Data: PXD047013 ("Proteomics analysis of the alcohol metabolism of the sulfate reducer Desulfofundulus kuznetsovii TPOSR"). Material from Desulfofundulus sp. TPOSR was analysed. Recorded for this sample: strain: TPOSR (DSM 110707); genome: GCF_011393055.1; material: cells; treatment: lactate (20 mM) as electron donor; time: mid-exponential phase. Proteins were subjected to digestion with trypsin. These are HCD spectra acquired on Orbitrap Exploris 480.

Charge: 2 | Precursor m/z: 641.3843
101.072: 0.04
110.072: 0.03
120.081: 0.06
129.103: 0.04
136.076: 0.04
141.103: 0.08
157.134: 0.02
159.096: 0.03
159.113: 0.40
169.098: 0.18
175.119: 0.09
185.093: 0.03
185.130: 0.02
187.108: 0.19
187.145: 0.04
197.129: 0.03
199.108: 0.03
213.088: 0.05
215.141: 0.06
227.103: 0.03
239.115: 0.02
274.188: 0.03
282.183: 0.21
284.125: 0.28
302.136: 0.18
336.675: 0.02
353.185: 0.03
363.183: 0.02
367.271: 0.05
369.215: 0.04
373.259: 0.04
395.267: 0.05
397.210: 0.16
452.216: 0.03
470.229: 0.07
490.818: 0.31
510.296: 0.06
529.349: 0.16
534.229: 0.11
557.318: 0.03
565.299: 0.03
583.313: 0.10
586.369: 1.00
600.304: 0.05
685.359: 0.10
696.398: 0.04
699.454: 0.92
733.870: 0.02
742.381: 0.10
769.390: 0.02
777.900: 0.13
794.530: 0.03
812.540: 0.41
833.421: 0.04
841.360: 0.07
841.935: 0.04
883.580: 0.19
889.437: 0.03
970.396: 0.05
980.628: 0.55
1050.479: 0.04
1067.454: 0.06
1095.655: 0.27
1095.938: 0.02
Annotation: {"y1": 175.119, "y2": 274.188, "y3": 373.259, "y5": 529.349, "y6": 586.369, "y7": 699.454, "y8": 812.540, "y9": 883.580, "y10": 980.628, "y10 2+": 490.818, "y11": 1095.655, "b2": 187.108, "b3": 302.136, "b5": 470.229, "b6": 583.313, "b7": 696.398, "b2-H2O": 169.098, "b3-H2O": 284.125, "b5-H2O": 452.216, "b6-H2O": 565.299, "a2": 159.113, "internal AL-CO": 157.134, "internal DP-CO": 185.093, "internal AL": 185.130, "internal DP": 213.088, "internal PAL": 282.183, "internal PALI": 395.267, "internal DPAL": 397.210}
Leading candidate: SVDPALIGGVVVR (0.99)
Modifications: none; Calculated mass: 1280.7452 Da; Intensity explained: 78%; Backbone bonds with an ion: 10 of 12; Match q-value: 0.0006; Protein: ATP synthase subunit delta (atpH, A0A1M6HNW3); Precursor neutral mass: 1280.754 Da; Order not shown by the fragments: S1-V2, G9-V10